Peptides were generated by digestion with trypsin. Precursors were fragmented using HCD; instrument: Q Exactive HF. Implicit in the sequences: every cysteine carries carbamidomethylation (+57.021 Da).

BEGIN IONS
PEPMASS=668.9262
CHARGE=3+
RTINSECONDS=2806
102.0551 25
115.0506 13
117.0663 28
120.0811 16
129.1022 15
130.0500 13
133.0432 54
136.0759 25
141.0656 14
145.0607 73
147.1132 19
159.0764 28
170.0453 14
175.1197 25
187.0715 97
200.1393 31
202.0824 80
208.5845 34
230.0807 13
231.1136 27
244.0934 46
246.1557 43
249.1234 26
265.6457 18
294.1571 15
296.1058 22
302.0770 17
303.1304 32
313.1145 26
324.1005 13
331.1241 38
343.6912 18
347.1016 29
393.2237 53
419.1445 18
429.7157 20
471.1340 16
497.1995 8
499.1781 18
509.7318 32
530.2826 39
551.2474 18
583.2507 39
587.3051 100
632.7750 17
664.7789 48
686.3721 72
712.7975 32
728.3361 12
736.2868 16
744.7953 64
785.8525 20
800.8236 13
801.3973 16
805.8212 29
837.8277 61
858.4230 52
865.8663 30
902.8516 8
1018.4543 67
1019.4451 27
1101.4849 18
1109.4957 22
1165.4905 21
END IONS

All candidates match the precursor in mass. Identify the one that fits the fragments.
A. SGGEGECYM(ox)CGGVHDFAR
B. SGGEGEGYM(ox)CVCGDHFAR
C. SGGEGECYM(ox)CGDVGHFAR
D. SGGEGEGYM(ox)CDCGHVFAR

Answer: C (SGGEGECYM(ox)CGDVGHFAR). The b and y ion matches total 16 for A, 10 for B, 22 for C and 10 for D.

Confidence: very high, 99%
Explained peaks: y1 (175.1197); y2 (246.1557); y3 (393.2237); y4 (530.2826); y4^2 (265.6457); y5 (587.3051); y5^2 (294.1571); y6 (686.3721); y6^2 (343.6912); y7 (801.3973); y8 (858.4230); y8^2 (429.7157); y9 (1018.4543); y9^2 (509.7318); y10 (1165.4905); y10^2 (583.2507); y11^2 (664.7789); y12^2 (744.7953); y14^2 (837.8277); b2 (145.0607); b3 (202.0824); b4 (331.1241); y10-CH4SO (1101.4849); y10-CH4SO^2 (551.2474); y12-CH4SO^2 (712.7975); y12-NH3^2 (736.2868); b4-H2O (313.1145); b6-H2O (499.1781); a2 (117.0663); a4 (303.1304); internal GG (115.0506); internal GE-CO (159.0764); internal GE (187.0715); internal GGE (244.0934); internal CY-CO (296.1058); internal CY (324.1005); internal GEC (347.1016); internal CYM(ox) (471.1340); immonium E (102.0551); immonium F (120.0811); immonium C(cam) (133.0432); immonium Y (136.0759)